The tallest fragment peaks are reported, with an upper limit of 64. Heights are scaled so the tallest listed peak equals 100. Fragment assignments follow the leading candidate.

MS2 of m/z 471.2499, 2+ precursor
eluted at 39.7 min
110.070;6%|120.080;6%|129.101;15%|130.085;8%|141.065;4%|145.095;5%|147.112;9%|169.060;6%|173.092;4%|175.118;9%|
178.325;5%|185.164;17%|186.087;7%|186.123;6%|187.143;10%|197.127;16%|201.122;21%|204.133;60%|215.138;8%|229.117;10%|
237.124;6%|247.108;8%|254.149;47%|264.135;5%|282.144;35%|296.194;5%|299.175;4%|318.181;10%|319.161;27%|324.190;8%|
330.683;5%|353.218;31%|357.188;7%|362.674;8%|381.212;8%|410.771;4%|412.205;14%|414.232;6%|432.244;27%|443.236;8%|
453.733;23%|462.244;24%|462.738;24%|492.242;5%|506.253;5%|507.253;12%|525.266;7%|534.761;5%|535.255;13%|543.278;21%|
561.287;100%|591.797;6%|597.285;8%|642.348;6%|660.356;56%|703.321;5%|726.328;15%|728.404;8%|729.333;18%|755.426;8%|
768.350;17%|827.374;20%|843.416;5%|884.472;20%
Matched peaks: 147.112: y1 +K; 204.133: y2 +G; 319.161: y3 +D; 432.244: y4 +I; 561.287: y5 +E; 660.356: y6 +V; 330.683: y6^2; 884.472: y8 +Q[Ammonia-loss]L; 169.060: b2 +GQ[Ammonia-loss]; 282.144: b3 +L; 381.212: b4 +V; 129.101: y1-H2O; 130.085: y1-NH3; 186.123: y2-H2O; 414.232: y4-H2O; 543.278: y5-H2O; 642.348: y6-H2O; 755.426: y7-H2O; 264.135: b3-H2O; 492.242: b5-H2O; 141.065: a2; 254.149: a3; 353.218: a4; 462.244: prec-H2O^2; 462.738: prec-NH3^2; 201.122: internal-VE-CO; 229.117: internal-VE; 324.190: internal-Q[Ammonia-loss]LV
Call: GQ[Ammonia-loss]LVEIDGK
Match confidence: 65%

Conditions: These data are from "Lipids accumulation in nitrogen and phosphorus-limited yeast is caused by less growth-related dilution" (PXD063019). Species in the dataset: Yarrowia lipolytica and Rhodotorula toruloides. Sample details: strain: IFO0880; material: cells; method: label-free data-dependent acquisition, Orbitrap Fusion Lumos. The protease used was trypsin. Fragmentation technique: HCD.